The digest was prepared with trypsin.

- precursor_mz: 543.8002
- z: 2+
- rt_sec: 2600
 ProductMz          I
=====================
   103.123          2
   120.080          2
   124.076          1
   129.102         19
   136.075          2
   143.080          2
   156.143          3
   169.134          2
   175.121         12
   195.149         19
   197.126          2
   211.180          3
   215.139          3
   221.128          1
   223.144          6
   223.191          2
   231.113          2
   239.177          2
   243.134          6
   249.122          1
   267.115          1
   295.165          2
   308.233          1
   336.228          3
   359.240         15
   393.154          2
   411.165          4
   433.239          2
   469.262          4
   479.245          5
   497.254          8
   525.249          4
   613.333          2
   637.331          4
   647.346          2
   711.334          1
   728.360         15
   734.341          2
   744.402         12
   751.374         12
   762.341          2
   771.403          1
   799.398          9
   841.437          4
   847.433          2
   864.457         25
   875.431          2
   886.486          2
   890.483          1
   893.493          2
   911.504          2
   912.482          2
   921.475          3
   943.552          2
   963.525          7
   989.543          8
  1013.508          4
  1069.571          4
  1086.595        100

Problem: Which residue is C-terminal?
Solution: Arginine, R.

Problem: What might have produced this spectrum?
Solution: PVVGYDPLAR
Chance of being right: 85%
Not ruled out: PVVGYPDLAR, probability 5%
The peaks leave doubt about the order of one residue pair.

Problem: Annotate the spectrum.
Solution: 136.075 Imm-Y; 169.134 a2; 175.121 y1; 197.126 b2; 359.240 y3; 728.360 b7; 841.437 b8; 890.483 y8; 912.482 b9; 989.543 y9; 1086.595 precursor

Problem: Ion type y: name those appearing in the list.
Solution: y1, y3, y8 and y9.

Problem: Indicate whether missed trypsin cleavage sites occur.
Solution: The peptide contains none.

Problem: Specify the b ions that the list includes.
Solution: b2, b7, b8 and b9.

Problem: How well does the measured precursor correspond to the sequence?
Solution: Taking 543.8007 as the calculated m/z, the error equals -1.0 ppm.